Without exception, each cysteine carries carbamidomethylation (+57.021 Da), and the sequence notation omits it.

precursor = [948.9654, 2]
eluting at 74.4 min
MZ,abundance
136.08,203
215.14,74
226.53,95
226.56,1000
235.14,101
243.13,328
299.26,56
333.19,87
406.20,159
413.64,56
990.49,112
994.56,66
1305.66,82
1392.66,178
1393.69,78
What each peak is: 333.19 -> y2 +WK, 990.49 -> y8, 1392.66 -> y12, 243.13 -> b2 +LE, 406.20 -> b3 +Y, 215.14 -> a2, 136.08 -> Imm-Y
Peptide: LEYVSTDVTDQEAIWK (0.90)
Formula: C85H129N19O30; Mass error: +0.5 ppm; Bonds covered: 5 of 15; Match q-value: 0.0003; Source protein: NAD-binding protein (FOMPIDRAFT_1026770, S8EP34); Residues: 102-117; Order not shown by the fragments: L1-E2, S5-V8, T9-I14, W15-K16

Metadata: Sample: Fomitopsis pinicola. The protease used was trypsin. The measurements were made on Orbitrap Exploris 480.